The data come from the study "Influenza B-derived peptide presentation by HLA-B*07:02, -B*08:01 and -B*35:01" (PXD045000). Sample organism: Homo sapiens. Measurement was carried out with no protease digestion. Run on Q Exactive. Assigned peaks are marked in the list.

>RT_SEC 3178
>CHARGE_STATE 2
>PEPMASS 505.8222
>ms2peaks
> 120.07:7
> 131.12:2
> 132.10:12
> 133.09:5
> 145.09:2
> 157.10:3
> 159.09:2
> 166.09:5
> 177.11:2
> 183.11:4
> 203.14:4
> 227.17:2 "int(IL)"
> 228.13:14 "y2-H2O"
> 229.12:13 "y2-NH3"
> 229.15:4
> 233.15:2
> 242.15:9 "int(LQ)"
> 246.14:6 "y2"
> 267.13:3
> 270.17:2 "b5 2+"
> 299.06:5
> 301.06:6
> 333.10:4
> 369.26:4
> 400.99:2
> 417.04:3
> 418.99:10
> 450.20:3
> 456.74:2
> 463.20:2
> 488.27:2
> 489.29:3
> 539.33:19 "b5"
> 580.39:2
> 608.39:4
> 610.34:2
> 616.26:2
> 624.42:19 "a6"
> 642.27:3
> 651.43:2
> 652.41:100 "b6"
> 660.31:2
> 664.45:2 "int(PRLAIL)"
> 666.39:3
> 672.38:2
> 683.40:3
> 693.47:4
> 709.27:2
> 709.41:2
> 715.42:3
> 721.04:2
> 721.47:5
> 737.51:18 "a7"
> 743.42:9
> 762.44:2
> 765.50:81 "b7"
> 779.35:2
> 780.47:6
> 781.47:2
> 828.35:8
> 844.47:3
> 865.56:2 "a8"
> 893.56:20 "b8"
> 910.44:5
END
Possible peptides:
- TPRLAILQV (95%)
Modified residues: none
Elemental formula: C46H83N13O12
Theoretical neutral mass: 1009.6284 Da
Mass error: +1.4 ppm
Share of listed intensity explained: 63%
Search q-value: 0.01
From protein: C-1-tetrahydrofolate synthase, cytoplasmic (MTHFD1, P11586)
Protein positions: 35-43
Species: Homo sapiens
Observed mass: 1009.630 Da
Order not shown by the fragments: T1-A5